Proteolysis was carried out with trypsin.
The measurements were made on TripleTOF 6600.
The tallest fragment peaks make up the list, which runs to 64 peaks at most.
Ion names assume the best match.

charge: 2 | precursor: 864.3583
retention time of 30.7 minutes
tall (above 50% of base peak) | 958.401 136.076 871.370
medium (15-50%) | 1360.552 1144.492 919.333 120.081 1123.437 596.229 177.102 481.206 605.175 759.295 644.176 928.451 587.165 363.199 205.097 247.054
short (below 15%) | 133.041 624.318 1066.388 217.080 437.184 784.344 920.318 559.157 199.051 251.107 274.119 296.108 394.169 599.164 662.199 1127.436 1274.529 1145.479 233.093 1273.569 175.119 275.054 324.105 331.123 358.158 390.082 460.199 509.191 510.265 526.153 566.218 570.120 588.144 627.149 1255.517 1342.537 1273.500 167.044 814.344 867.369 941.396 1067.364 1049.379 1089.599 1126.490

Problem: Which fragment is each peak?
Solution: 175.119 is y1 | 363.199 is y3 | 510.265 is y4 | 624.318 is y5 | 784.344 is y6 | 871.370 is y7 | 958.401 is y8 | 1144.492 is y9 | 1360.552 is y11 | 205.097 is b2 | 941.396 is y8-NH3 | 1126.490 is y9-H2O | 1127.436 is y9-NH3 | 1255.517 is y10-H2O | 1342.537 is y11-H2O | 437.184 is b4-H2O | 566.218 is b5-H2O | 177.102 is a2 | 217.080 is int. SE | 274.119 is int. WS | 120.081 is imm F | 136.076 is imm Y

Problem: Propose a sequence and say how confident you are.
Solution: GFYSEWSSC(cam)NFSTR - 99%

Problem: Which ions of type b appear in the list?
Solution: b2.

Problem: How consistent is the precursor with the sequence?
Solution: theoretical_mz=864.3596; error=-1.5 ppm.